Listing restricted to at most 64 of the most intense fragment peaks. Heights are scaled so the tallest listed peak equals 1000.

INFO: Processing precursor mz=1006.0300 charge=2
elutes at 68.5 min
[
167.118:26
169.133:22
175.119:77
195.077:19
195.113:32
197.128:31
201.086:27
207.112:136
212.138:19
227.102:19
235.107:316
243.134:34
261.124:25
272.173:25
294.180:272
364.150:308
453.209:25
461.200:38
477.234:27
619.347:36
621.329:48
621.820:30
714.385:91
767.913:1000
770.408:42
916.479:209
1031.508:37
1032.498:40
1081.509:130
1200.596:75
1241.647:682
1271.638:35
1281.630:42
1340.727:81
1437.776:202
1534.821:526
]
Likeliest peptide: YAELPPVPIDTTPQATAAR - very strong
Modifications: none | Theoretical neutral mass: 2010.0422 Da | Explained intensity: 89% | Bonds covered: 10 of 18 | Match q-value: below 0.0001 | From protein: Uncharacterized protein (PANT1444_LOCUS461, A0A7S0DVM9) | Taxon: Phaeocystis antarctica | Precursor neutral mass: 2010.045 Da
What each peak is: 175.119 = y1, 714.385 = y7, 916.479 = y9, 1031.508 = y10, 1241.647 = y12, 621.329 = y12++, 1340.727 = y13, 1437.776 = y14, 1534.821 = y15, 767.913 = y15++, 235.107 = b2, 364.150 = b3, 477.234 = b4, 770.408 = b7, 207.112 = a2, 167.118 = internal-PP-CO, 169.133 = internal-PV-CO, 195.113 = internal-PP, 197.128 = internal-PV, 201.086 = internal-AE, 243.134 = internal-EL, 294.180 = internal-PPV, 619.347 = internal-PPVPID

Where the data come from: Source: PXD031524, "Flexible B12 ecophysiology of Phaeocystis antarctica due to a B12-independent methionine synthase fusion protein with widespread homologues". Species of origin: Phaeocystis antarctica. Proteolysis: trypsin. Acquisition was done on Q Exactive.